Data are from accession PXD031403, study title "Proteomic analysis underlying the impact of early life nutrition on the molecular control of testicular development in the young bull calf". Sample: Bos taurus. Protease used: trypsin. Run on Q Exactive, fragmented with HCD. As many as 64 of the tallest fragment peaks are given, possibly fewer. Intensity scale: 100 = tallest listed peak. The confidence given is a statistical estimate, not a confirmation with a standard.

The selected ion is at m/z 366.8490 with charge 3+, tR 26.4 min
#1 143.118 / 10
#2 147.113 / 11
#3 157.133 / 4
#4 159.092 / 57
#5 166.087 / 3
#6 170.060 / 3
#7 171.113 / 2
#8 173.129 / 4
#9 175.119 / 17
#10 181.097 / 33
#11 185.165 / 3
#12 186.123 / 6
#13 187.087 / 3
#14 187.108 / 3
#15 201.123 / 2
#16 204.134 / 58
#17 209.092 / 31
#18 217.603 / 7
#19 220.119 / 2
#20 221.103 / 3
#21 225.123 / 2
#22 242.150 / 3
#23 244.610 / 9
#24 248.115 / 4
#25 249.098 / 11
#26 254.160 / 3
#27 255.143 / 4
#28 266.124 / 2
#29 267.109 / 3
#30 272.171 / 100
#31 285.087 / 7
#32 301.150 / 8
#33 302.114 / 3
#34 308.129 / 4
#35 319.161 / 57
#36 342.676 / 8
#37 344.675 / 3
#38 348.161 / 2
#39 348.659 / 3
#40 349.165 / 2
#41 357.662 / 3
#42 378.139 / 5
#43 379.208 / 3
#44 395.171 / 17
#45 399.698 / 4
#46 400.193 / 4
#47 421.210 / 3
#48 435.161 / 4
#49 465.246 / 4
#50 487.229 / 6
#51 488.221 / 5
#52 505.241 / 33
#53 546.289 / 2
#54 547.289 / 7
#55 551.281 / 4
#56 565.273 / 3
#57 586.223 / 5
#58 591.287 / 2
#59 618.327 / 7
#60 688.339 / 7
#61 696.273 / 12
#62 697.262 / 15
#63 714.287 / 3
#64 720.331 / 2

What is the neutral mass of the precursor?
That works out to 1097.525 Da: (m/z − 1.00728) × 3.

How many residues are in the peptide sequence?
Peptide length = 9 residues.

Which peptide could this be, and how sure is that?
  LQHEGFDPR: near certain

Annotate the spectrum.
272.171 -> y2+ | 175.119 -> y1+ | 255.143 -> y2-NH3+ | 379.208 -> b3+ | 254.160 -> y2-H2O+ | 242.150 -> b2+ | 565.273 -> b5+ | 348.161 -> b6-NH3++ | 591.287 -> y5+ | 720.331 -> y6+ | 225.123 -> b2-NH3+

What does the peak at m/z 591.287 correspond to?
Assignment for m/z 591.287: y5+, i.e. the last 5 residues (GFDPR), charge 1+.

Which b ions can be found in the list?
b2, b3 and b5.

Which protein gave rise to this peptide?
Long-chain fatty acid transport protein 1 (SLC27A1, Q3ZKN0), residues 604 to 612.